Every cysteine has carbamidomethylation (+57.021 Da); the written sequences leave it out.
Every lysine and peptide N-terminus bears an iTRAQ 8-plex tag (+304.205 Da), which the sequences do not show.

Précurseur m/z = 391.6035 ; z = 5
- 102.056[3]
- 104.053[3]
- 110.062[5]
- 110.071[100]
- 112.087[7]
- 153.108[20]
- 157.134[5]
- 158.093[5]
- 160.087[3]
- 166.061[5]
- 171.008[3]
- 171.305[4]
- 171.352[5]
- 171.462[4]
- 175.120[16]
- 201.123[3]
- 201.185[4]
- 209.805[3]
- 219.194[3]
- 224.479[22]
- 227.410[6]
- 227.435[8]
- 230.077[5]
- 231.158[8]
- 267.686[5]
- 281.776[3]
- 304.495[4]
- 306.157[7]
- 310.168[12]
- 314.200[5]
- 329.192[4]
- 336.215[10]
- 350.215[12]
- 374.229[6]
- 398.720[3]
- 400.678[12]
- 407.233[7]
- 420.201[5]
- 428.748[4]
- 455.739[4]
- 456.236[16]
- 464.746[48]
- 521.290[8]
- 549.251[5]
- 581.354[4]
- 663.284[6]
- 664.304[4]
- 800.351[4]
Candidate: RTHNDIIHNENMR, probability 0.99
Mass error: -4.8 ppm; Backbone bonds with an ion: 11 of 12; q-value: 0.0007; Neutral mass: 1952.981 Da; Order taken from the database: T2-H3
Fragment matches:
* 175.120 = y1+
* 306.157 = y2+
* 420.201 = y3+
* 549.251 = y4+
* 663.284 = y5+
* 800.351 = y6+
* 400.678 = y6++
* 231.158 = b1++
* 350.215 = b3++
* 407.233 = b4++
* 464.746 = b5++
* 310.168 = b5+++
* 521.290 = b6++
* 158.093 = y1-NH3+
* 398.720 = b4-NH3++
* 455.739 = b5-H2O++
* 456.236 = b5-NH3++
* 230.077 = int. ND
* 102.056 = imm. E
* 104.053 = imm. M
* 110.071 = imm. H
* 112.087 = imm. R-NH3

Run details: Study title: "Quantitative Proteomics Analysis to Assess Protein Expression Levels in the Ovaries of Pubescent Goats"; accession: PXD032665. The sample was sourced from Capra hircus. Conditions of this sample: strain: Anhui white goat; material: ovary; itraq mix: prepubertal and pubertal ovaries. The proteins underwent trypsin digestion. MS/MS acquired on Q Exactive HF.